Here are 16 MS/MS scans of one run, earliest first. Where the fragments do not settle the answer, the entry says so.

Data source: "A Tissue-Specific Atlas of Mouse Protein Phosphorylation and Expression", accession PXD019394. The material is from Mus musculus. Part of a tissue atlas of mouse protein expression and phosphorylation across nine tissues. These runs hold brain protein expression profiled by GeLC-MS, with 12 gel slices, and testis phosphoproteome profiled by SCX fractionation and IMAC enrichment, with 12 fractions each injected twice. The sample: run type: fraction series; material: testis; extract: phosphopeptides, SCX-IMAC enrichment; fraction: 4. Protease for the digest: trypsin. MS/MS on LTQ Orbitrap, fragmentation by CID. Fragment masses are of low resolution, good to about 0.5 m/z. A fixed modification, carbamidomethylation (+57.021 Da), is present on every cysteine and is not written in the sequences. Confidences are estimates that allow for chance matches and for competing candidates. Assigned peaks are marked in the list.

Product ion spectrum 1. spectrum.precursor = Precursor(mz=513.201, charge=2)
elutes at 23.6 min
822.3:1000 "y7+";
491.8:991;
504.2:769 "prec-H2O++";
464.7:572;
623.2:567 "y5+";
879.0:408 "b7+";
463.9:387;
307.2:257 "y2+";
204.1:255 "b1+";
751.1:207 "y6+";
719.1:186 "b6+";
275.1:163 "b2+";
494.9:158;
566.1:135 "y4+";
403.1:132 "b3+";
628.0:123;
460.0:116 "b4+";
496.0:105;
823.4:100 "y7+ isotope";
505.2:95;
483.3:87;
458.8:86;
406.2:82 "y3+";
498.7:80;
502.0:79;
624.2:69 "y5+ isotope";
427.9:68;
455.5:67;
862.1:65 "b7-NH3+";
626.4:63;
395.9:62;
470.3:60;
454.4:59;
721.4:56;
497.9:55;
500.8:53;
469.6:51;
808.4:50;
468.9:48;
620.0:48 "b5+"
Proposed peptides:
1. (+43.01)-CAQGCVCK (prob. 90%)
Molecular formula: C37H64N14O14S3
Theoretical neutral mass: 1024.3889 Da
Intensity explained: 57%
Backbone bonds with an ion: 7 of 7

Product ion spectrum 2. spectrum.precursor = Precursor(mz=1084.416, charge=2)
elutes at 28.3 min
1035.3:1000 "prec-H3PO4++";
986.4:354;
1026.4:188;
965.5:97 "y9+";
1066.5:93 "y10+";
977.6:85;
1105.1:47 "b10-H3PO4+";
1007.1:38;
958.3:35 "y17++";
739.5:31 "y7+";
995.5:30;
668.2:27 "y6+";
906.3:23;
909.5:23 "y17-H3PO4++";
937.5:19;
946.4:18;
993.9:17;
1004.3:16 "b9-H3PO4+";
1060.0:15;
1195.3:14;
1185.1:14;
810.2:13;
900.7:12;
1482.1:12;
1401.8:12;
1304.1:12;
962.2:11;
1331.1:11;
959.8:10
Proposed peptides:
1. T(+79.97)AS(+79.97)EGS(+79.97)EAETPEAPKQPAK (prob. 80%)
2. T(+79.97)AS(+79.97)EGSEAET(+79.97)PEAPKQPAK (prob. 10%)
These differ only in where the modification sits.

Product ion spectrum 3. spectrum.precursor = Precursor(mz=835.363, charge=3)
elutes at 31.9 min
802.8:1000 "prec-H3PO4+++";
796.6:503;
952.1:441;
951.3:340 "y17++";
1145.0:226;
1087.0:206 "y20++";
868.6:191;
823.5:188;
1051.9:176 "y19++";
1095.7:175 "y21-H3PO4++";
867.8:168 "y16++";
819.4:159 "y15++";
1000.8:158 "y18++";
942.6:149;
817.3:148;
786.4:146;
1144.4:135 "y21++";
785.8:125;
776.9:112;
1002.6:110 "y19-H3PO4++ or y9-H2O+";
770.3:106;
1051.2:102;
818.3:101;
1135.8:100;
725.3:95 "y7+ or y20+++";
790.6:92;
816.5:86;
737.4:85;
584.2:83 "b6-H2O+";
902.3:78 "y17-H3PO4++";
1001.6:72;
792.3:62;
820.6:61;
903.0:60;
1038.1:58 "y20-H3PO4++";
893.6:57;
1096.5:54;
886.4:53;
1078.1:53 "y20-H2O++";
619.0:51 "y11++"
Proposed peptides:
1. SQDATVS(+79.97)PGSEQSEKS(+79.97)PGPIVSR isolated at M+1 (prob. 70%)
2. SQDATVS(+79.97)PGSEQSEKSPGPIVS(+79.97)R isolated at M+1 (prob. 15%)
3. SQDATVS(+79.97)PGSEQS(+79.97)EKSPGPIVSR isolated at M+1 (prob. 5%)
These differ only in where the modification sits.

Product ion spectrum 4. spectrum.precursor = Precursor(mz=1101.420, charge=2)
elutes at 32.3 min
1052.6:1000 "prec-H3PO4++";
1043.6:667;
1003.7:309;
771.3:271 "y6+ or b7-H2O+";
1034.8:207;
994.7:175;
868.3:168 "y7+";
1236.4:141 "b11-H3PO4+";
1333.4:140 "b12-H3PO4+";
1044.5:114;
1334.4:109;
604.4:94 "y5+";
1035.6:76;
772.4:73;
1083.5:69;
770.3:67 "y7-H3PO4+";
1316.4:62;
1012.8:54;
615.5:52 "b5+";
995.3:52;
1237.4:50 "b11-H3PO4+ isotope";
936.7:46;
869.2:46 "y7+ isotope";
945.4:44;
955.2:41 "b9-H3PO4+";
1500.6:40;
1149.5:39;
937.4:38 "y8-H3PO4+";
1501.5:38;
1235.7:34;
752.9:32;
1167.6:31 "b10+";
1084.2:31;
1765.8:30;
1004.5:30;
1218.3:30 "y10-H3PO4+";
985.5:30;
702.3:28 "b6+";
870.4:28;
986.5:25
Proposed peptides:
1. SEIRESSPS(+79.97)NS(+79.97)PS(+79.97)PQGFR (prob. 35%)
2. SEIRESS(+79.97)PSNS(+79.97)PS(+79.97)PQGFR (prob. 35%)
3. SEIRESS(+79.97)PS(+79.97)NS(+79.97)PSPQGFR (prob. 5%)
4. SEIRESS(+79.97)PS(+79.97)NSPS(+79.97)PQGFR (prob. 5%)
These differ only in where the modification sits.

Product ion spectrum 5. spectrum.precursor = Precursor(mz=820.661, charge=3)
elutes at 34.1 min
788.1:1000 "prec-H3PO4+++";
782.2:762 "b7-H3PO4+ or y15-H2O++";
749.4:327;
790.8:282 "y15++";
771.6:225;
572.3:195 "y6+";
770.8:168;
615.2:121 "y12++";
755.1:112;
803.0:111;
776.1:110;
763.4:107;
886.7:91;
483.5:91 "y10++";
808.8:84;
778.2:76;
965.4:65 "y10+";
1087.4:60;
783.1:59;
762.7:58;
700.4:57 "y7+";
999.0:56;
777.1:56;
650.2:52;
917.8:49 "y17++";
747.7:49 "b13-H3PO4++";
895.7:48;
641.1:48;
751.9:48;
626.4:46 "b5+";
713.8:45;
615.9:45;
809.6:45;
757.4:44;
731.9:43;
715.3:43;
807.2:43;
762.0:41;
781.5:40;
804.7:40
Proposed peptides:
1. EHYPVSS(+79.97)PSS(+79.97)PS(+79.97)PPAQPGGVSR (prob. 50%)
2. EHYPVS(+79.97)SPSS(+79.97)PS(+79.97)PPAQPGGVSR (prob. 15%)
3. EHYPVSS(+79.97)PS(+79.97)SPS(+79.97)PPAQPGGVSR (prob. 10%)
These differ only in where the modification sits.

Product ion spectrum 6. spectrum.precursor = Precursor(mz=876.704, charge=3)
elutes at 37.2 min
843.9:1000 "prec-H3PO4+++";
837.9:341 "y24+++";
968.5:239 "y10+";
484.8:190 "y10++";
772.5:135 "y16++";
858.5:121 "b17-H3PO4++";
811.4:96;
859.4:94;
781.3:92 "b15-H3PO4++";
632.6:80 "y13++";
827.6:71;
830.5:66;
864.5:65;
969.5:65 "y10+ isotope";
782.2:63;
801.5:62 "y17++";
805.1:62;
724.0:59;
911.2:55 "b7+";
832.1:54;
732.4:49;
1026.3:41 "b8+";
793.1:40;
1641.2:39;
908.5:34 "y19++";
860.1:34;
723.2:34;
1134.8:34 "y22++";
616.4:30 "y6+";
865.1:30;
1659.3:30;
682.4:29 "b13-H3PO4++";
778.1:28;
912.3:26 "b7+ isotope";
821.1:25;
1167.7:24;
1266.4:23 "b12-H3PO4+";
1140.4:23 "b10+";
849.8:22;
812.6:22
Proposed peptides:
1. DDERS(+79.97)EVDGGS(+79.97)GPPTPGPTTTLGPK isolated at M+1 (prob. 85%)
Molecular formula: C102H165N29O48P2
Theoretical neutral mass: 2626.0837 Da
Intensity explained: 72%
Backbone bonds with an ion: 10 of 24

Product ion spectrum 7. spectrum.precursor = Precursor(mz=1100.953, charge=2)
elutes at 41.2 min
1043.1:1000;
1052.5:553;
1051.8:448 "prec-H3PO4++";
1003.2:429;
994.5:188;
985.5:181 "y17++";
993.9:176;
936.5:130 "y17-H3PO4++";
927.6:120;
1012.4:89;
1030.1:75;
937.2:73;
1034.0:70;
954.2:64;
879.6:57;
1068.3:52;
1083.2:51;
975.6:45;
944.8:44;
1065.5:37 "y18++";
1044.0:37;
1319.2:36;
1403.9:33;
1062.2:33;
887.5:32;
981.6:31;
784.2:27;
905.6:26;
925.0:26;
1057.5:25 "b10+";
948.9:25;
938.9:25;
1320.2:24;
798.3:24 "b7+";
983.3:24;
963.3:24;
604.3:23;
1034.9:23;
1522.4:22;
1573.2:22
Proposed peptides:
1. ACPDLQLSATS(+79.97)IS(+79.97)S(+79.97)GPTKK (prob. 15%)
2. ACPDLQLS(+79.97)ATS(+79.97)ISS(+79.97)GPTKK (prob. 10%)
3. ACPDLQLS(+79.97)ATS(+79.97)IS(+79.97)SGPTKK (prob. 10%)
4. ACPDLQLSATS(+79.97)ISS(+79.97)GPT(+79.97)KK (prob. 5%)
These differ only in where the modification sits.

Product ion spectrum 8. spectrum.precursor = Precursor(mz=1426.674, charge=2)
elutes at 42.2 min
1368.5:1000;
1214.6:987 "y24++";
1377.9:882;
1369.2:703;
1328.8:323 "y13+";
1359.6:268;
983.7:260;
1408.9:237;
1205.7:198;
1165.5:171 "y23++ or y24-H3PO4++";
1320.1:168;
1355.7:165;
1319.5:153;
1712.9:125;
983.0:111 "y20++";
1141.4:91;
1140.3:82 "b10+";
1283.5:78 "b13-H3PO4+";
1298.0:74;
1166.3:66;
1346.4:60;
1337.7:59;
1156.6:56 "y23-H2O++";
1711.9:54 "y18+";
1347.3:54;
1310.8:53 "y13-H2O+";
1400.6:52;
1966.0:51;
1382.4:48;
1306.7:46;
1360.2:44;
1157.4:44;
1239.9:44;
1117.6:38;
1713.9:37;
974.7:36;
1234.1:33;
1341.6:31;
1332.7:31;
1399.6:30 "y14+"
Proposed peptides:
1. AVSS(+79.97)PPTS(+79.97)PRPGSAATISSSASNIVPPR isolated at M+1 (prob. 65%)
2. AVSSPPT(+79.97)S(+79.97)PRPGSAATISSSASNIVPPR isolated at M+1 (prob. 10%)
3. AVS(+79.97)SPPTS(+79.97)PRPGSAATISSSASNIVPPR isolated at M+1 (prob. 10%)
These differ only in where the modification sits.

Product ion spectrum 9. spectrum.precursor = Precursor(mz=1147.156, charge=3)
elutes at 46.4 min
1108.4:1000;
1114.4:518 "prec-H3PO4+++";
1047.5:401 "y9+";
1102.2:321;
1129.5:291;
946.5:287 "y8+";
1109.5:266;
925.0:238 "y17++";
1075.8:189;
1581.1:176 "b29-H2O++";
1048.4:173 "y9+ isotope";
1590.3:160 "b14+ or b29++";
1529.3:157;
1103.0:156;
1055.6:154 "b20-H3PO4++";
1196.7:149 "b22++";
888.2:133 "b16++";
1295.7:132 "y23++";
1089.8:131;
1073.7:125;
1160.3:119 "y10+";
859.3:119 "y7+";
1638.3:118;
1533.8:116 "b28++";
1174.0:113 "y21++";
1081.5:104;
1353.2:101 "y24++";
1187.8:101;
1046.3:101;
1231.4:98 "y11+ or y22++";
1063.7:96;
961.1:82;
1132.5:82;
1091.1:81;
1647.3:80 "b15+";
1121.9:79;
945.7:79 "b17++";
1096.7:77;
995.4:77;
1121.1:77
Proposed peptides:
1. SAGS(+79.97)PS(+79.97)SDQDEKQLGQDESTAITSEQNDILK isolated at M+1 (prob. 35%)
2. S(+79.97)AGS(+79.97)PSSDQDEKQLGQDESTAITSEQNDILK isolated at M+1 (prob. 30%)
3. SAGS(+79.97)PSS(+79.97)DQDEKQLGQDESTAITSEQNDILK isolated at M+1 (prob. 20%)
4. S(+79.97)AGSPS(+79.97)SDQDEKQLGQDESTAITSEQNDILK isolated at M+1 (prob. 5%)
These differ only in where the modification sits.

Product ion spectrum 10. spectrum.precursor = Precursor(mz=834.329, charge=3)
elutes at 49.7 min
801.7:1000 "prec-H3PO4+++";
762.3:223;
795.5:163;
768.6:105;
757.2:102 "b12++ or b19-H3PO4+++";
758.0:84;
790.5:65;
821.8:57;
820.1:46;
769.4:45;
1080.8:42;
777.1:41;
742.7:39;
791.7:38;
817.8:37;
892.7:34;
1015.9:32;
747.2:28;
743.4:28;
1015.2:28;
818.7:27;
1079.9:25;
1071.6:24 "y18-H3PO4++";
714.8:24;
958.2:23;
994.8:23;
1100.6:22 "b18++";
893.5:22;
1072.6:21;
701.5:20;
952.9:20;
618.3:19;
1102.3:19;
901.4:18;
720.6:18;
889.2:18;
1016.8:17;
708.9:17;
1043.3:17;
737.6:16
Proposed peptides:
1. YPLDVQKEFDYDS(+79.97)PHGLDS(+79.97)D isolated at M+1 (prob. 95%)
Molecular formula: C104H148N24O44P2
Theoretical neutral mass: 2498.9556 Da
Intensity explained: 43%
Backbone bonds with an ion: 1 of 19

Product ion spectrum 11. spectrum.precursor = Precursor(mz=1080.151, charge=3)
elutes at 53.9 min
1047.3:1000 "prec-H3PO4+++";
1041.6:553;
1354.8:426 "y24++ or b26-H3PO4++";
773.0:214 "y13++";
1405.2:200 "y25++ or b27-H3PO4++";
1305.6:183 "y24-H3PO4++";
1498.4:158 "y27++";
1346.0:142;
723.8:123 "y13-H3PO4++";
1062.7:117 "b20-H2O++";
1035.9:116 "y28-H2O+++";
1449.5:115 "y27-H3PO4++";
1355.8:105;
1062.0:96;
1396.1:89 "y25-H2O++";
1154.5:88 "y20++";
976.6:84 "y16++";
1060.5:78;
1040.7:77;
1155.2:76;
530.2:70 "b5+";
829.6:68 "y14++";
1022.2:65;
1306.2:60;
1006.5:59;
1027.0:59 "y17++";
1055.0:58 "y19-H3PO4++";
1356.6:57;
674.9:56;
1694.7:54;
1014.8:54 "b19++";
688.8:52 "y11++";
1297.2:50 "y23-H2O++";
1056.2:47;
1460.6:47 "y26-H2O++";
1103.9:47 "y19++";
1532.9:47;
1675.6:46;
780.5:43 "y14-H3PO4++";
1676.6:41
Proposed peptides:
1. NQGETPTSDTPGTFFLPAS(+79.97)LSANNT(+79.97)PTRR isolated at M+1 (prob. 30%)
2. NQGETPTSDTPGTFFLPASLS(+79.97)ANNT(+79.97)PTRR isolated at M+1 (prob. 20%)
3. NQGETPTSDTPGTFFLPAS(+79.97)LS(+79.97)ANNTPTRR isolated at M+1 (prob. 15%)
4. NQGETPTSDTPGTFFLPASLSANNT(+79.97)PT(+79.97)RR isolated at M+1 (prob. 10%)
These differ only in where the modification sits.

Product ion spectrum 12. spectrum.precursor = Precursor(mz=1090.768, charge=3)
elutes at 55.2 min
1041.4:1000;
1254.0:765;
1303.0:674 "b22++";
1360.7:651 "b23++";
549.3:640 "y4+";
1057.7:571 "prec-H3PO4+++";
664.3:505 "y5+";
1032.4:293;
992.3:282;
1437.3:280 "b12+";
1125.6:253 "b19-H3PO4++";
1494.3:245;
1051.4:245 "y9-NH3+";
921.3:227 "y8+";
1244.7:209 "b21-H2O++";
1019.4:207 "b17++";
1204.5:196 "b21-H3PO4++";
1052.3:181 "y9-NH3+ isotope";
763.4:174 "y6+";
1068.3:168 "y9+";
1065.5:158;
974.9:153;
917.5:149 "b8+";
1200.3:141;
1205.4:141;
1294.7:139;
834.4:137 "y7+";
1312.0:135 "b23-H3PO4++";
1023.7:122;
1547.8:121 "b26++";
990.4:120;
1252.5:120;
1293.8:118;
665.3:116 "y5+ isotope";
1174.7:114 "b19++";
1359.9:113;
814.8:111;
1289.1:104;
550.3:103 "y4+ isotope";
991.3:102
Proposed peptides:
1. SAVHYDEDS(+79.97)GS(+79.97)EEETLQYFSAVDPNYR isolated at M+2 (prob. 20%)
2. SAVHYDEDS(+79.97)GSEEET(+79.97)LQYFSAVDPNYR isolated at M+2 (prob. 15%)
3. SAVHYDEDSGS(+79.97)EEET(+79.97)LQYFSAVDPNYR isolated at M+2 (prob. 15%)
4. S(+79.97)AVHYDEDS(+79.97)GSEEETLQYFSAVDPNYR isolated at M+2 (prob. 10%)
These differ only in where the modification sits.

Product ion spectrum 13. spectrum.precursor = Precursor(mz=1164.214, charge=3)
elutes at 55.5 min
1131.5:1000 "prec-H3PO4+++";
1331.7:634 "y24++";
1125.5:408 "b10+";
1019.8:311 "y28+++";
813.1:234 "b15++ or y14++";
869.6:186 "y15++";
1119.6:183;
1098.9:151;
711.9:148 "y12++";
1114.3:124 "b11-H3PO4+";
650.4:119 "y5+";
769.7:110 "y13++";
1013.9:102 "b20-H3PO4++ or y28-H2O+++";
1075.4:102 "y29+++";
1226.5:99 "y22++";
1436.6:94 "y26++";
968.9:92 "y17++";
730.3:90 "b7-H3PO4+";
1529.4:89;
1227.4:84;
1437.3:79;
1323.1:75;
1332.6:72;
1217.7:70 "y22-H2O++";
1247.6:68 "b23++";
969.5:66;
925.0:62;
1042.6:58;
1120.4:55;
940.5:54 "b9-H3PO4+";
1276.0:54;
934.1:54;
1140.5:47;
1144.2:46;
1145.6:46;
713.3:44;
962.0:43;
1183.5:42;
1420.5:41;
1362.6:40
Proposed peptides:
1. S(+79.97)VS(+79.97)PSPLPLSSNNIAQISN(+0.98)GQQLMSQPQLHR isolated at M+1 (prob. 80%)

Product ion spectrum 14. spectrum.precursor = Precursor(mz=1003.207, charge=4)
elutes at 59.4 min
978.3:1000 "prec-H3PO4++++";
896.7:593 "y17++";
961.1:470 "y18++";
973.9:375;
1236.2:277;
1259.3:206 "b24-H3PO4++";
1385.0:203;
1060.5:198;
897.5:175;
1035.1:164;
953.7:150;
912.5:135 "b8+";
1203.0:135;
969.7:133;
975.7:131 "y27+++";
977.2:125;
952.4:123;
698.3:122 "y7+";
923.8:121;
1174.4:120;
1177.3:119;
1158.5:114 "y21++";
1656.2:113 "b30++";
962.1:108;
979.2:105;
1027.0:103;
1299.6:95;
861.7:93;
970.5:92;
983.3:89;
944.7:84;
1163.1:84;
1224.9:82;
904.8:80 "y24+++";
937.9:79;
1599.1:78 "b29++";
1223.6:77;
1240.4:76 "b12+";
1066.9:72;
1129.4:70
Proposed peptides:
1. LQDISELLATGVGLS(+79.97)DS(+79.97)EVEPDGEHNTTELPQAVAGR isolated at M+2 (prob. 35%)
2. LQDISELLATGVGLS(+79.97)DS(+79.97)EVEPDGEHN(+0.98)TTELPQAVAGR isolated at M+1 (prob. 30%)
3. LQDISELLAT(+79.97)GVGLSDS(+79.97)EVEPDGEHNTTELPQAVAGR isolated at M+2 (prob. 10%)

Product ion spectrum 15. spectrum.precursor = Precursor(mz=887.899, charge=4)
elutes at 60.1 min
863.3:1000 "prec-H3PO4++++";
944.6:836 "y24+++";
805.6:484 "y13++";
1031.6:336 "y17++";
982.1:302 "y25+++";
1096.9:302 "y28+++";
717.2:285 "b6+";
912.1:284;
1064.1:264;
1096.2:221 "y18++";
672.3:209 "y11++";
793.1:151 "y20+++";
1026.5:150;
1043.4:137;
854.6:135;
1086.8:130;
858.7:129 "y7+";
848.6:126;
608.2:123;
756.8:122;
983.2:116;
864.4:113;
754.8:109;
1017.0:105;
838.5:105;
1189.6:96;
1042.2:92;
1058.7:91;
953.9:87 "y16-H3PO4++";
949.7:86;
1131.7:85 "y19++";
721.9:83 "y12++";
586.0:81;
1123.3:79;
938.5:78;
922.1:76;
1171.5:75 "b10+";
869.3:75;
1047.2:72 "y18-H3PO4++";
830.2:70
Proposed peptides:
1. LFIDDLPDLEDAEGT(+79.97)DVS(+79.97)VEDQIKETDIPR isolated at M+1 (prob. 90%)
Molecular formula: C146H233N35O63P2
Theoretical neutral mass: 3546.5580 Da
Intensity explained: 62%
Backbone bonds with an ion: 11 of 29

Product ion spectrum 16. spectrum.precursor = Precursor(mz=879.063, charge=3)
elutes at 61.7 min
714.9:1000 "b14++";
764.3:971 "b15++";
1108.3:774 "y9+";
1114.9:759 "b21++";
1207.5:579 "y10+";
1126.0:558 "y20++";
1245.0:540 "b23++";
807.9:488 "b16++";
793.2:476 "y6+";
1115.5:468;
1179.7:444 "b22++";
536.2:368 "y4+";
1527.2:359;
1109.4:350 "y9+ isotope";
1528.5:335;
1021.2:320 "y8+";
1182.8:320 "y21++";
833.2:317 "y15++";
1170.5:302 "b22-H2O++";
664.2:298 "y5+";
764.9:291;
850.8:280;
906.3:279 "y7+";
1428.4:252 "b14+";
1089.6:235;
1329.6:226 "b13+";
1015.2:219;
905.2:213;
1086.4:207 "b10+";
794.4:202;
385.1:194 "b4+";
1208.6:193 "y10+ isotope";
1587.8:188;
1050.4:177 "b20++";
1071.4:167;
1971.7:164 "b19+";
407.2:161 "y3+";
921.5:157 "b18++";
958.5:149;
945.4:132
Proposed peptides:
1. N(+0.98)GVLPDCLTDGADVVSDLEQEEMK (prob. 95%)
Molecular formula: C108H175N27O45S2
Theoretical neutral mass: 2634.1677 Da
Intensity explained: 77%
Backbone bonds with an ion: 15 of 23